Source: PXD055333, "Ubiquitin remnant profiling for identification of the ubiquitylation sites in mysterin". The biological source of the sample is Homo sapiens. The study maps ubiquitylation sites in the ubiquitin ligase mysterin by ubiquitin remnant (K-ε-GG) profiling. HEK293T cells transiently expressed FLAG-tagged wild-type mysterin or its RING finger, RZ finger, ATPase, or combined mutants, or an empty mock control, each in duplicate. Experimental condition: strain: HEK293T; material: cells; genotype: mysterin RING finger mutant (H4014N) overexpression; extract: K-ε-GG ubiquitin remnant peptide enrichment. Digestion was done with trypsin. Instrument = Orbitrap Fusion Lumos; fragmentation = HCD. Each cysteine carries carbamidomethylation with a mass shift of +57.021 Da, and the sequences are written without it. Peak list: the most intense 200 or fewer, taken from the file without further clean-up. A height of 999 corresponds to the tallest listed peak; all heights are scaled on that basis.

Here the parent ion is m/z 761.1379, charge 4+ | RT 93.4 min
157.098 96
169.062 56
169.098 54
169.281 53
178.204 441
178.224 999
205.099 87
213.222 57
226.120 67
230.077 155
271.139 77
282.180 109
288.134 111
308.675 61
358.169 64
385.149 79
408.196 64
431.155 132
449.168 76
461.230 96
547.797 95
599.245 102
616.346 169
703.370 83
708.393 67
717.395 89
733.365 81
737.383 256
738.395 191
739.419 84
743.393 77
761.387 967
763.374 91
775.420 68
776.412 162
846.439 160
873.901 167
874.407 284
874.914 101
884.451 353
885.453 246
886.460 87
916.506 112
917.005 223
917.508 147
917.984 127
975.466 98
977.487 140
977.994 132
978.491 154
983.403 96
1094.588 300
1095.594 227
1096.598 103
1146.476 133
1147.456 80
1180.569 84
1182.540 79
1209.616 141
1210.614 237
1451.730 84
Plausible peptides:
#1 DK[GG]SQQVIVQGVHELYDLEETPVSWK (confidence 90%)
Modifications: a diglycine remnant of ubiquitin on K2
Molecular formula: C135H209N35O45
Monoisotopic mass: 3040.5142 Da
Intensity explained: 11%
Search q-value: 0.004
Peaks accounted for:
616.346 → y5+
308.675 → y5++
717.395 → y6+
846.439 → y7+
975.466 → y8+
358.169 → b2+
977.487 → b16++
977.994 → b16++ 13C
978.491 → b16++ 13C2